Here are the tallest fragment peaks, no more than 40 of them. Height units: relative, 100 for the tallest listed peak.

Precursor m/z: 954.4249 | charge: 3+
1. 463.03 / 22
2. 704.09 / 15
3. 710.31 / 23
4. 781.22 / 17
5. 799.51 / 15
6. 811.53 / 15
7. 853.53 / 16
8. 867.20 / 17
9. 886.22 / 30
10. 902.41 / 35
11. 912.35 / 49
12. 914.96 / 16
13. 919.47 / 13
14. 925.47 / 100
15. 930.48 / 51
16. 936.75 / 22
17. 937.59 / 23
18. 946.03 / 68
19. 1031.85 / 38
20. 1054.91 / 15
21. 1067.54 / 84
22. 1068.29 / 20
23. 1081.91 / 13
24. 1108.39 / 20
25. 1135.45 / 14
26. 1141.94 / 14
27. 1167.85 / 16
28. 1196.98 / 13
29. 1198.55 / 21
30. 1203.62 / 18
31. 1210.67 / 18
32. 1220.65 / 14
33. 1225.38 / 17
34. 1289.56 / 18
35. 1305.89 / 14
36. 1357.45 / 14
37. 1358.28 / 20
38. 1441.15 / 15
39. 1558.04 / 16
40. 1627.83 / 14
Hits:
  ATVDDLLAMQAC[Carbamidomethyl]NLM[Oxidation]C[Carbamidomethyl]LPENYQM[Oxidation]K [strong, 90%]
Theoretical neutral mass: 2860.2574 Da
Mass error: -1.6 ppm
Share of listed intensity explained: 50%
Bonds covered: 12 of 23
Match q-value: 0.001
Neutral mass: 2860.253 Da
Assigned peaks: {"925.47": "y7+", "1067.54": "y17++", "930.48": "b9+", "912.35": "b16++", "1031.85": "y16++", "902.41": "y14++", "710.31": "b7-H2O+", "1198.55": "y9+", "1358.28": "b23++", "1289.56": "b12+", "867.20": "y13++", "799.51": "b8+", "1220.65": "b21++", "1081.91": "b19++"}

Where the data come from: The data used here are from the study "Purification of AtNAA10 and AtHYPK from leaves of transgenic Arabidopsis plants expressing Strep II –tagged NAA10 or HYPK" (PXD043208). The sample material stems from Arabidopsis thaliana. Conditions of this sample: material: leaf; time: 6 weeks after germination; medium: soil, short-day; extract: Strep-Tactin XT affinity pull-down eluate. The protein sample was treated with trypsin for digestion. Mass spectrometer Q Exactive HF, fragmentation CID. Fragment masses are of low resolution, good to about 0.5 m/z.